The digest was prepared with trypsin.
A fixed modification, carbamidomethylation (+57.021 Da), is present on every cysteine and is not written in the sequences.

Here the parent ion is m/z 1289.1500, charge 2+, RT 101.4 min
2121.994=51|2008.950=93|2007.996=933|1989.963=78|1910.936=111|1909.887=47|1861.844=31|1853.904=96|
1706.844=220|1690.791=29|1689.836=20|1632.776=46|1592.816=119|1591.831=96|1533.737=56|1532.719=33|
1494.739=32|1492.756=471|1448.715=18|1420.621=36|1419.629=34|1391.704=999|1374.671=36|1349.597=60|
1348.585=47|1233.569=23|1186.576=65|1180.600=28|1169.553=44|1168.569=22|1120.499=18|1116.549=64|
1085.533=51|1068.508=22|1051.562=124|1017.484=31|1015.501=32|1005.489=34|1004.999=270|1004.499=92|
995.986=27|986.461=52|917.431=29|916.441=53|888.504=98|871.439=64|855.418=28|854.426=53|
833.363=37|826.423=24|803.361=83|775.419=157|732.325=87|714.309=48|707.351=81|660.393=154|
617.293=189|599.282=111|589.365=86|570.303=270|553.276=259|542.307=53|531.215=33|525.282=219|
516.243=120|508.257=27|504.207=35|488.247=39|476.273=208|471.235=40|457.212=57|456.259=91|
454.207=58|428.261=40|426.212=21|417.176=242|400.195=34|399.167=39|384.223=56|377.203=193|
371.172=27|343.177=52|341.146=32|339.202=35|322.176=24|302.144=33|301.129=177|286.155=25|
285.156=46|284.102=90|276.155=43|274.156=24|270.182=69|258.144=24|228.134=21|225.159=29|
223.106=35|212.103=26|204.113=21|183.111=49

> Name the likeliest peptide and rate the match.
IGVWNPGFDVTPNEYIDAIVTEK, 99%

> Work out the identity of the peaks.
* 276.155 = y2
* 377.203 = y3
* 476.273 = y4
* 589.365 = y5
* 660.393 = y6
* 775.419 = y7
* 888.504 = y8
* 1051.562 = y9
* 1180.600 = y10
* 1391.704 = y12
* 1492.756 = y13
* 1591.831 = y14
* 1706.844 = y15
* 1853.904 = y16
* 1910.936 = y17
* 2007.996 = y18
* 1004.499 = y18^2+
* 2121.994 = y19
* 270.182 = b3
* 456.259 = b4
* 570.303 = b5
* 871.439 = b8
* 986.461 = b9
* 1085.533 = b10
* 1186.576 = b11
* 258.144 = y2-H2O
* 1374.671 = y12-NH3
* 1689.836 = y15-NH3
* 1989.963 = y18-H2O
* 995.986 = y18-NH3^2+
* 553.276 = b5-NH3
* 707.351 = b7-NH3
* 854.426 = b8-NH3
* 1068.508 = b10-NH3
* 1168.569 = b11-H2O
* 1169.553 = b11-NH3
* 542.307 = a5
* 212.103 = int. NP
* 286.155 = int. VW
* 301.129 = int. WN
* 341.146 = int. PNE
* 343.177 = int. GVW
* 400.195 = int. VWN
* 417.176 = int. PGFD
* 504.207 = int. PNEY
* 516.243 = int. PGFDV
* 617.293 = int. PNEYI

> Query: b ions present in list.
b3, b4, b5, b8, b9, b10 and b11.

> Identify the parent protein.
Methylthioribose-1-phosphate isomerase (MRI1, A0A8S9A081), residues 344 to 366.